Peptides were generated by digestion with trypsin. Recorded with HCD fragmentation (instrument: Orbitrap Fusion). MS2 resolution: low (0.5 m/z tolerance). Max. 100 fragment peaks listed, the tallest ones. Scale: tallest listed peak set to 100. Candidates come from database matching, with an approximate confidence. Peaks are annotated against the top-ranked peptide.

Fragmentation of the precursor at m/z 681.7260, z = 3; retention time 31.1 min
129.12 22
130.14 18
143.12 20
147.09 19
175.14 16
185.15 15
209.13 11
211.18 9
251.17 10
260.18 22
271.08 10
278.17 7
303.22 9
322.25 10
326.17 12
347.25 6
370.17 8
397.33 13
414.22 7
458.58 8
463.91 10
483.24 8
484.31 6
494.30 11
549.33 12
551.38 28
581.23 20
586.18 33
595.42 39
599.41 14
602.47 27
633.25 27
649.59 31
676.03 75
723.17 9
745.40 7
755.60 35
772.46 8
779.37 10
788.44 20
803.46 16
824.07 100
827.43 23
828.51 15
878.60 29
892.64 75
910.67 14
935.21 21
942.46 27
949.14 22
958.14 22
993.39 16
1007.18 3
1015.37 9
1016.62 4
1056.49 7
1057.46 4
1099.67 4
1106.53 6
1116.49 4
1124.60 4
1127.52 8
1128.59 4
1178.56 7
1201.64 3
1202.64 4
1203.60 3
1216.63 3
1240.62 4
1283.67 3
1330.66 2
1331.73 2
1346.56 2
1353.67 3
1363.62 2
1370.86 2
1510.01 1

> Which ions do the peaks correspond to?
147.09 is y1 +K, 260.18 is y2 +L, 397.33 is y3 +H, 803.46 is y6 +LRH, 494.30 is y8 2+ +AL, 551.38 is y9 2+ +N, 1216.63 is y10 +D, 723.17 is y12 2+ +VE, 772.46 is y13 2+ +V, 878.60 is y15 2+ +VL, 586.18 is y15 3+, 599.41 is b5, 827.43 is b7 +VE, 414.22 is b7 2+, 942.46 is b8 +D, 1056.49 is b9 +N, 1127.52 is b10 +A, 1240.62 is b11 +L, 1353.67 is b12 +L, 755.60 is b13 2+ +R, 824.07 is b14 2+ +H, 892.64 is b15 2+ +H, 595.42 is b15 3+, 949.14 is b16 2+ +L, 633.25 is b16 3+, 129.12 is y1-H2O, 271.08 is b2-NH3, 370.17 is b3-NH3, 483.24 is b4-NH3, 581.23 is b5-H2O, 676.03 is parent-H2O 3+, 828.51 is b7 iso1, 1057.46 is b9 iso1, 1128.59 is b10 iso1

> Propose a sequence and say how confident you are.
MRVLVVEDNALLRHHLK
Reliability: 99%

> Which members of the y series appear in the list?
y1, y2, y3, y6, y8, y9, y10, y12, y13 and y15.

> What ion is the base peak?
The peak at m/z 824.07 comes from b14 2+, that is, the first 14 residues (MRVLVVEDNALLRH), charge 2+.

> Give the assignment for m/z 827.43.
The ion b7 accounts for m/z 827.43: the first 7 residues (MRVLVVE), charge 1+.